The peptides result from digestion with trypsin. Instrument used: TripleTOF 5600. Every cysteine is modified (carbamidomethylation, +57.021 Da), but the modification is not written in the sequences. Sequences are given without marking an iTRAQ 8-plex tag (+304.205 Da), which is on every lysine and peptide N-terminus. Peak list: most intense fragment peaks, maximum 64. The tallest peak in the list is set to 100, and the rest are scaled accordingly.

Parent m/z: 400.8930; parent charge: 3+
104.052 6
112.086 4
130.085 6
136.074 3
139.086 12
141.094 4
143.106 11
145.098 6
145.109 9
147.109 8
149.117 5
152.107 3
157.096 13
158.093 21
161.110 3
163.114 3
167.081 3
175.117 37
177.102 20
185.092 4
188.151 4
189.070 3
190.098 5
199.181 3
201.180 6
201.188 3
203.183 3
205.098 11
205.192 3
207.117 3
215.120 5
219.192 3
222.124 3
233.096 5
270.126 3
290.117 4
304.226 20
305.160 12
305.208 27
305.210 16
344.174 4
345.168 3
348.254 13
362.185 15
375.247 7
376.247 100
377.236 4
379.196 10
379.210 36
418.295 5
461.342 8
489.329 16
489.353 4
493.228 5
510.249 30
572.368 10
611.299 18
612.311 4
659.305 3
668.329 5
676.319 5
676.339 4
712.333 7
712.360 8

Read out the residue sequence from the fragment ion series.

The precursor ion (m/z 400.8930, charge 3+) has a neutral mass of 1199.657 Da.

y ions in order from the C-terminus, measured from water plus a proton (19.018):
y1 175.117: +156.099 = R
y3 379.210: +204.093 = possibly F + G
y4 510.249: +131.039 = M
y5 611.299: +101.050 = T
y6 712.333: +101.034 = T
Final y -> MH+: 488.33 = possibly A + L/I, after taking off the terminal +304.21

b series | from N-terminus | start H+ (1.007):
b1 376.247: +375.240 = A with the terminal +304.21
b2 489.329: +113.082 = L/I

Result: ALTTM(204.093 Da)R, incomplete where a mass is shown. Any L could be I.

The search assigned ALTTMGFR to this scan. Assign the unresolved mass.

GF accounts for the 204.093 gap (calc. 204.090).
Peptide mass: 1199.664 Da (calculated).

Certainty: 99%
Assignments: 175.12 [y1], 379.21 [y3], 510.25 [y4], 611.30 [y5], 712.33 [y6], 376.25 [b1], 489.33 [b2], 158.09 [y1-NH3], 305.16 [y2-NH3], 362.19 [y3-NH3], 493.23 [y4-NH3], 572.37 [b3-H2O], 348.25 [a1], 461.34 [a2], 177.10 [int. GF-CO], 205.10 [int. GF], 233.10 [int. TM], 290.12 [int. TMG], 104.05 [imm. M], 112.09 [imm. R-NH3], 305.21 [cleaved tag]